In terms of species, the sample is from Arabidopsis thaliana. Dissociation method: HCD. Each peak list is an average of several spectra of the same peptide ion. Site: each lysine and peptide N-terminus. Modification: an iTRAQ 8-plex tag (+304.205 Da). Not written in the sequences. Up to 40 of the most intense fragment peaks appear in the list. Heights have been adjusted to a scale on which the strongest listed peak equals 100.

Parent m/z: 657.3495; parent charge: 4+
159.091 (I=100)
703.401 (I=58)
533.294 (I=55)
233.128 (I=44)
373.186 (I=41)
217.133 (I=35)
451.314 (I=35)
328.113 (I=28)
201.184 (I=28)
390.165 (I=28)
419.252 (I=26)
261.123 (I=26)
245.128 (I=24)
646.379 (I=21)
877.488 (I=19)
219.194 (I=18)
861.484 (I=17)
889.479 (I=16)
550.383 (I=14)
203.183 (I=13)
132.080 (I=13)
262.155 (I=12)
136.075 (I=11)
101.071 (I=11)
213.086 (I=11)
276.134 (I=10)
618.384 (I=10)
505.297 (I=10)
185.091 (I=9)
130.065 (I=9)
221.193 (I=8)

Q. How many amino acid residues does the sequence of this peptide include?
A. 17 amino acid residues.

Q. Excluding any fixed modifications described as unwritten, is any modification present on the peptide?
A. No modifications to list.

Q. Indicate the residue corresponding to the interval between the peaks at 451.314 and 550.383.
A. The gap amounts to 99.069; the matching residue is valine (V) at residue mass 99.068.

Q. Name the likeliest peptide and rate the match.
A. NNLGWPYEPFQVPDDVK, probability 0.99

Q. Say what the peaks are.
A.
m/z 101.07: immonium Q
m/z 136.08: immonium Y
m/z 159.09: immonium W
m/z 185.09: int(PD-CO)
m/z 213.09: int(PD)
m/z 217.13: int(PF-CO)
m/z 233.13: int(PY-CO)
m/z 245.13: int(PF)
m/z 261.12: int(PY)
m/z 276.13: int(FQ)
m/z 328.11: int(PDD)
m/z 373.19: int(PFQ)
m/z 390.17: int(PYE)
m/z 419.25: b1
m/z 451.31: y1
m/z 505.30: a2
m/z 533.29: b2
m/z 550.38: y2
m/z 618.38: a3
m/z 646.38: b3
m/z 703.40: b4
m/z 861.48: a5
m/z 877.49: y5
m/z 889.48: b5

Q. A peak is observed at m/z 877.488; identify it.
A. m/z 877.488 is y5: the last 5 residues (PDDVK), charge 1+.

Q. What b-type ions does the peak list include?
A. b1, b2, b3, b4 and b5.

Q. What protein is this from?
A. Transketolase-1, chloroplastic (TKL-1, Q8RWV0), residues 354 to 370.